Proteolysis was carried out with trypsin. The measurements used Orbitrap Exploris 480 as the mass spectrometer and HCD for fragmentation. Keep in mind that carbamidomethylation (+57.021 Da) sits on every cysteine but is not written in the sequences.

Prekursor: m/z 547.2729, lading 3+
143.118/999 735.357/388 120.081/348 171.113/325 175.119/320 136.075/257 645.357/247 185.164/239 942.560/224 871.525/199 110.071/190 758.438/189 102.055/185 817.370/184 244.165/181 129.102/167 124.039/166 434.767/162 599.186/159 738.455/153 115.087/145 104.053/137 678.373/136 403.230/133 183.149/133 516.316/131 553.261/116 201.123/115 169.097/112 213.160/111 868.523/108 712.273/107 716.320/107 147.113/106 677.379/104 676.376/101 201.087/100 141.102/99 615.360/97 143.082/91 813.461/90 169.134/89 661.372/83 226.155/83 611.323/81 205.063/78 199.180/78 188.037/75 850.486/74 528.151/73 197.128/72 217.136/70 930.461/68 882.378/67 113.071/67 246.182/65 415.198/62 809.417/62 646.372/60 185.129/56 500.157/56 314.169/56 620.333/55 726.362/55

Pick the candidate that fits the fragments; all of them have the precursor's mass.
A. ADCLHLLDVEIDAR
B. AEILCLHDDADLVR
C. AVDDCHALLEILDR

C, namely AVDDCHALLEILDR. Ion types: b and y; matched: 1 for A, 3 for B and 11 for C.

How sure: high
Fragment assignments: 102.06 = E immonium; 110.07 = H immonium; 143.12 = a2; 171.11 = b2; 175.12 = y1; 403.23 = y3; 516.32 = y4; 528.15 = internal DDCH; 611.32 = y10-H2O²⁺; 620.33 = y10²⁺; 645.36 = y5; 735.36 = y12²⁺; 758.44 = y6; 871.53 = y7; 882.38 = b8; 942.56 = y8